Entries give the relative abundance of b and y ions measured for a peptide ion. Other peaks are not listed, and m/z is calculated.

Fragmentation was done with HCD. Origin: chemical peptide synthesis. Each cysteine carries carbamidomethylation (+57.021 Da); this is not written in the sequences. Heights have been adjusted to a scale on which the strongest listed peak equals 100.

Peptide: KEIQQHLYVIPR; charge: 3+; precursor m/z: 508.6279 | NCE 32
(175.119,5) = y1 / (258.145,2) = b2 / (272.172,19) = y2 / (371.229,2) = b3 / (382.706,26) = b6 2+ / (385.256,15) = y3 / (439.248,9) = b7 2+ / (449.269,10) = y7 2+ / (484.324,38) = y4 / (499.287,3) = b4 /
(513.298,3) = y8 2+ / (520.780,6) = b8 2+ / (570.314,1) = b9 2+ / (577.327,5) = y9 2+ / (627.346,10) = b5 / (633.870,22) = y10 2+ / (647.388,100) = y5 / (698.391,25) = y11 2+ / (760.472,40) = y6 / (764.405,21) = b6 /
(877.489,2) = b7 / (897.531,15) = y7 / (1025.589,8) = y8 / (1153.648,3) = y9

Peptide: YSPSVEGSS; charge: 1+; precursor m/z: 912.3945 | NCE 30
(251.103,11) = b2 / (379.146,12) = y4 / (435.187,9) = b4 / (478.214,11) = y5 / (534.256,8) = b5 / (662.299,100) = y7 / (663.298,12) = b6 / (749.331,6) = y8 / (807.352,6) = b8

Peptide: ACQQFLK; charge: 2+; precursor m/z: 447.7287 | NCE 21
(147.113,30) = y1 / (232.075,60) = b2 / (260.197,11) = y2 / (360.134,5) = b3 / (407.265,12) = y3 / (412.210,63) = y6 2+ / (488.192,4) = b4 / (535.324,17) = y4 / (635.261,8) = b5 / (663.382,100) = y5 /
(748.345,9) = b6 / (823.413,8) = y6

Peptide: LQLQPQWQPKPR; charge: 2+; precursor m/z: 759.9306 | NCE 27
(175.119,10) = y1 / (242.150,61) = b2 / (272.172,10) = y2 / (355.234,21) = b3 / (483.293,12) = b4 / (497.319,18) = y4 / (518.788,19) = y8 2+ / (582.817,3) = y9 2+ / (625.378,7) = y5 / (639.359,16) = y10 2+ /
(703.389,6) = y11 2+ / (811.457,5) = y6 / (894.483,3) = b7 / (939.516,2) = y7 / (1022.542,4) = b8 / (1036.569,100) = y8 / (1164.627,14) = y9 / (1277.711,18) = y10

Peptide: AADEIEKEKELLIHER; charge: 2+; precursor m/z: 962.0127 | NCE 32
(143.081,12) = b2 / (175.119,53) = y1 / (258.108,38) = b3 / (304.162,16) = y2 / (387.151,100) = b4 / (441.220,66) = y3 / (500.235,28) = b5 / (554.305,44) = y4 / (629.278,19) = b6 / (647.878,34) = y10 2+ /
(667.389,28) = y5 / (712.399,31) = y11 2+ / (768.941,34) = y12 2+ / (780.473,56) = y6 / (810.436,12) = b14 2+ / (833.462,47) = y13 2+ / (886.415,44) = b8 / (890.976,38) = y14 2+ / (909.515,59) = y7 / (1037.610,84) = y8 /
(1166.653,97) = y9 / (1294.748,72) = y10 / (1369.721,19) = b12 / (1423.790,75) = y11 / (1482.805,16) = b13 / (1619.864,12) = b14

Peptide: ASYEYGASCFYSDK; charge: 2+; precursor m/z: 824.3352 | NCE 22
(147.113,3) = y1 / (159.076,3) = b2 / (262.140,5) = y2 / (322.140,9) = b3 / (349.172,20) = y3 / (451.182,34) = b4 / (512.235,12) = y4 / (599.248,9) = y10 2+ / (614.246,16) = b5 / (659.304,8) = y5 /
(663.769,5) = y11 2+ / (671.267,7) = b6 / (742.304,10) = b7 / (745.301,25) = y12 2+ / (788.817,4) = y13 2+ / (819.334,13) = y6 / (829.336,3) = b8 / (906.366,41) = y7 / (977.403,20) = y8 / (989.367,2) = b9 /
(1034.425,100) = y9 / (1136.435,3) = b10 / (1197.488,76) = y10 / (1299.499,4) = b11 / (1326.531,23) = y11 / (1386.531,1) = b12 / (1489.594,4) = y12

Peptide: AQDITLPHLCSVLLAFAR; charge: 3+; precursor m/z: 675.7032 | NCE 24
(200.103,37) = b2 / (315.130,22) = b3 / (393.224,2) = y3 / (428.214,5) = b4 / (464.262,4) = y4 / (529.262,1) = b5 / (577.346,4) = y5 / (643.856,3) = y11 2+ / (690.430,3) = y6 / (692.382,37) = y12 2+ /
(748.924,10) = y13 2+ / (799.448,36) = y14 2+ / (855.990,20) = y15 2+ / (876.530,1) = y8 / (890.477,2) = b16 2+ / (913.503,100) = y16 2+ / (1036.561,3) = y9 / (1149.645,2) = y10 / (1383.757,4) = y12

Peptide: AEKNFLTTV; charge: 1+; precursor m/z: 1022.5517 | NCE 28
(320.182,5) = y3 / (329.182,12) = b3 / (443.225,42) = b4 / (580.334,3) = y5 / (590.293,71) = b5 / (694.377,4) = y6 / (703.377,100) = b6 / (804.425,56) = b7 / (822.472,25) = y7 / (905.473,37) = b8

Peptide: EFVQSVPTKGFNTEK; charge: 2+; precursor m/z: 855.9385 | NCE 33
(147.113,5) = y1 / (276.155,3) = y2 / (277.118,39) = b2 / (376.187,10) = b3 / (377.203,4) = y3 / (491.246,6) = y4 / (504.245,3) = b4 / (511.269,5) = y9 2+ / (560.803,1) = y10 2+ / (591.277,5) = b5 /
(604.320,1) = y11 2+ / (638.314,3) = y5 / (668.349,5) = y12 2+ / (695.336,18) = y6 / (717.883,7) = y13 2+ / (791.417,2) = y14 2+ / (823.431,8) = y7 / (924.479,5) = y8 / (1021.531,100) = y9 / (1120.600,11) = y10 /
(1207.632,20) = y11 / (1335.690,7) = y12 / (1434.759,3) = y13